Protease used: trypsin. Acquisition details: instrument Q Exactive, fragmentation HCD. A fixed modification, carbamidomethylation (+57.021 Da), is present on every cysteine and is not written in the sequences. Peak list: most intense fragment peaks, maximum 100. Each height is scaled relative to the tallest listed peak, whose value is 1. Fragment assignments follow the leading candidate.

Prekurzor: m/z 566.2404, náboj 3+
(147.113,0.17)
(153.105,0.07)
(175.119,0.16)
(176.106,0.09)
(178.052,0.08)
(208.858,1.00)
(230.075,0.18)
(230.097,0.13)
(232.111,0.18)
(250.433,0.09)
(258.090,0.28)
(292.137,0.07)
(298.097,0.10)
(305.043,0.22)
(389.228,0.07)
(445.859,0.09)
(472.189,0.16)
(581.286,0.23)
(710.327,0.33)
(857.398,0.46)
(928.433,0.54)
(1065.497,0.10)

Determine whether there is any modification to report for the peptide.
No, nothing to report.

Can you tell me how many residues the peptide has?
13 amino acid residues.

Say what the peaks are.
175.119 is y1 +R; 581.286 is y4 +FMQ; 710.327 is y5 +E; 857.398 is y6 +F; 928.433 is y7 +A; 1065.497 is y8 +H; 258.090 is b2 +PC; 472.189 is b4 +VD; 230.097 is a2; 298.097 is int(CH)

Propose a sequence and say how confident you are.
PCVDCHAFEFMQR
How sure: 99%

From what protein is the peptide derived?
NELL2-interacting cell ontogeny regulator 1 (NICOL1, Q5BLP8, Homo sapiens), residues 47 to 59; the same sequence is also encoded elsewhere (other genes: 1).

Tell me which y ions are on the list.
y1, y4, y5, y6, y7 and y8.